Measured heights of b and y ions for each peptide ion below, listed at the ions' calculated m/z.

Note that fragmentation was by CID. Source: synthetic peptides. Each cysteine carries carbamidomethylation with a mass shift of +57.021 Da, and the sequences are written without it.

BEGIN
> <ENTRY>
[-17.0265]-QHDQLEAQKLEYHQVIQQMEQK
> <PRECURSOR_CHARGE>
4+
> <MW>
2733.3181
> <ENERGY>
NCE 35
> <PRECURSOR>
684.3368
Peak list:
577.94 | 100 [b(14)^3]; 829.42 | 74 [y(20)^3]; 734.31 | 52 [b(6)]; 791.37 | 49 [y(6)]; 904.46 | 49 [y(7)]
610.96 | 47 [b(15)^3]; 605.27 | 36 [b(5)]; 667.68 | 33 [y(16)^3]; 716.36 | 33 [y(11)^2]; 837.42 | 32 [y(13)^2]
748.39 | 29 [y(18)^3]; 492.18 | 27 [b(4)]; 802.38 | 26 [b(13)^2]; 1003.52 | 26 [y(8)]; 535.25 | 23 [y(4)]
663.31 | 23 [y(5)]; 901.47 | 20 [y(14)^2]; 652.32 | 18 [b(11)^2]; 648.66 | 17 [b(16)^3]; 1100.54 | 17 [b(18)^2]
249.10 | 15 [b(2)]; 710.69 | 14 [y(17)^3]; 915.94 | 14 [b(15)^2]; 933.41 | 14 [b(8)]; 972.48 | 14 [b(16)^2]
364.13 | 12 [b(3)]; 805.35 | 12 [b(7)]; 1036.51 | 12 [b(17)^2]; 866.41 | 11 [b(14)^2]; 634.82 | 10 [y(10)^2]
644.00 | 9 [y(15)^3]; 820.73 | 9 [b(20)^3]; 691.34 | 8 [b(17)^3]; 780.88 | 8 [y(12)^2]; 275.17 | 7 [y(2)]
587.80 | 7 [b(10)^2]; 777.71 | 7 [b(19)^3]; 1131.58 | 7 [y(9)]; 566.29 | 6 [y(9)^2]; 367.66 | 5 [b(6)^2]
558.62 | 5 [y(13)^3]; 1001.01 | 5 [y(16)^2]; 404.21 | 4 [y(3)]; 452.73 | 4 [y(7)^2]; 531.25 | 4 [b(9)^2]
965.50 | 4 [y(15)^2]; 1061.50 | 4 [b(9)]; 520.92 | 3 [y(12)^3]; 733.85 | 3 [b(12)^2]; 863.41 | 3 [b(21)^3]
1065.54 | 3 [y(17)^2]; 1166.06 | 3 [b(19)^2]; 1230.58 | 3 [b(20)^2]; 354.51 | 2 [b(9)^3]; 396.19 | 2 [y(6)^2]
403.18 | 2 [b(7)^2]; 423.55 | 2 [y(10)^3]; 435.21 | 2 [b(11)^3]; 502.27 | 2 [y(8)^2]; 875.10 | 2 [y(21)^3]
1122.08 | 2 [y(18)^2]; 467.21 | 1 [b(8)^2]; 477.91 | 1 [y(11)^3]; 1303.63 | 1 [b(11)]; 1466.69 | 1 [b(12)]
END

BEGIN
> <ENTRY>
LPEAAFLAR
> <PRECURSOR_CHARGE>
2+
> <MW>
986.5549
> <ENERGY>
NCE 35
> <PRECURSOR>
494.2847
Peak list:
437.74 | 100 [y(8)^2]; 777.43 | 20 [y(7)]; 648.38 | 17 [y(6)]; 577.35 | 12 [y(5)]; 506.31 | 10 [y(4)]
359.24 | 6 [y(3)]; 211.14 | 5 [b(2)]; 874.48 | 5 [y(8)]; 340.19 | 4 [b(3)]; 246.16 | 3 [y(2)]
411.22 | 3 [b(4)]; 482.26 | 3 [b(5)]; 629.33 | 2 [b(6)]; 175.12 | 1 [y(1)]; 742.41 | 1 [b(7)]
END

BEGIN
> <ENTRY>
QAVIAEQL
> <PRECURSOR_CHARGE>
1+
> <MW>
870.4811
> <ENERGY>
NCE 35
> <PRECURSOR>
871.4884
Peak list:
740.39 | 100 [b(7)]; 612.34 | 64 [b(6)]; 573.32 | 44 [y(5)]; 483.29 | 21 [b(5)]; 672.39 | 17 [y(6)]
412.26 | 15 [b(4)]; 460.24 | 12 [y(4)]; 299.17 | 11 [b(3)]; 389.20 | 5 [y(3)]; 260.16 | 4 [y(2)]
743.43 | 2 [y(7)]
END

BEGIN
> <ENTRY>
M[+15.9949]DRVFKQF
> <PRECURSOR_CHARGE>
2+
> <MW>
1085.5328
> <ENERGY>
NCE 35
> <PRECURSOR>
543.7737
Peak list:
793.40 | 100 [b(6)]; 461.23 | 80 [b(7)^2]; 470.26 | 29 [y(7)^2]; 665.31 | 23 [b(5)]; 412.74 | 17 [y(6)^2]
294.14 | 15 [y(2)]; 397.20 | 9 [b(6)^2]; 518.24 | 9 [b(4)]; 419.17 | 8 [b(3)]; 668.38 | 8 [y(5)]
921.46 | 8 [b(7)]; 166.09 | 7 [y(1)]; 422.24 | 7 [y(3)]; 263.07 | 4 [b(2)]; 569.31 | 3 [y(4)]
824.48 | 3 [y(6)]; 939.50 | 1 [y(7)]
END

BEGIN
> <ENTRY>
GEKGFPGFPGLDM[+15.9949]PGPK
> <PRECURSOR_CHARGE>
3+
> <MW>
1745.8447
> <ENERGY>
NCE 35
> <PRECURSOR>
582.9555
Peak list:
464.23 | 100 [y(9)^2]; 820.40 | 31 [b(8)]; 410.70 | 14 [b(8)^2]; 927.46 | 11 [y(9)]; 544.28 | 9 [b(11)^2]
459.23 | 6 [b(9)^2]; 660.30 | 6 [y(6)]; 487.74 | 4 [b(10)^2]; 614.81 | 4 [y(12)^2]; 830.41 | 4 [y(8)]
519.26 | 3 [b(5)]; 545.28 | 3 [y(5)]; 675.31 | 3 [b(13)^2]; 398.24 | 2 [y(4)]; 537.77 | 2 [y(10)^2]
566.28 | 2 [y(11)^2]; 616.31 | 2 [b(6)]; 673.33 | 2 [b(7)]; 773.39 | 2 [y(7)]
END

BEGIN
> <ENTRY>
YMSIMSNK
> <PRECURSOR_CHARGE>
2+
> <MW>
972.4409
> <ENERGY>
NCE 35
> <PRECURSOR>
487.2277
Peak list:
679.34 | 100 [y(6)]; 295.11 | 27 [b(2)]; 479.23 | 11 [y(4)]; 592.31 | 7 [y(5)]; 348.19 | 5 [y(3)]
382.14 | 5 [b(3)]; 810.38 | 5 [y(7)]; 261.16 | 2 [y(2)]; 626.27 | 2 [b(5)]
END

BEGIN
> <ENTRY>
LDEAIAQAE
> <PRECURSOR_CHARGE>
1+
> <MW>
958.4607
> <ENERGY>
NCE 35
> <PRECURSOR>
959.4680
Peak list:
812.41 | 100 [b(8)]; 741.38 | 70 [b(7)]; 613.32 | 29 [b(6)]; 542.28 | 19 [b(5)]; 429.20 | 9 [b(4)]
418.19 | 8 [y(4)]; 531.28 | 5 [y(5)]; 731.36 | 3 [y(7)]; 347.16 | 2 [y(3)]; 602.31 | 1 [y(6)]
END

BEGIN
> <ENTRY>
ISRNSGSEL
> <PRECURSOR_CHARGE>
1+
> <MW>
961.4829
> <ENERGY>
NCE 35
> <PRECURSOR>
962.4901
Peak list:
849.41 | 100 [y(8)]; 831.40 | 47 [b(8)]; 762.37 | 8 [y(7)]; 357.22 | 6 [b(3)]; 702.35 | 5 [b(7)]
471.27 | 3 [b(4)]; 615.32 | 3 [b(6)]; 558.30 | 2 [b(5)]; 606.27 | 2 [y(6)]; 492.23 | 1 [y(5)]
END

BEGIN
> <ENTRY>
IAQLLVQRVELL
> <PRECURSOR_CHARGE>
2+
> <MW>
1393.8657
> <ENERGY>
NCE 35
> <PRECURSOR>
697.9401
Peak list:
632.39 | 100 [b(11)^2]; 575.85 | 76 [b(10)^2]; 1150.69 | 35 [b(10)]; 1021.65 | 24 [b(9)]; 856.53 | 15 [y(7)]
757.46 | 12 [y(6)]; 922.58 | 11 [b(8)]; 245.19 | 10 [y(2)]; 629.40 | 10 [y(5)]; 638.42 | 9 [b(6)]
539.36 | 8 [b(5)]; 461.80 | 7 [b(8)^2]; 511.33 | 7 [b(9)^2]; 605.88 | 7 [y(10)^2]; 766.48 | 7 [b(7)]
374.23 | 6 [y(3)]; 969.61 | 5 [y(8)]; 426.27 | 4 [b(4)]; 473.30 | 3 [y(4)]; 641.40 | 3 [y(11)^2]
313.19 | 2 [b(3)]; 1082.69 | 2 [y(9)]; 1263.78 | 2 [b(11)]
END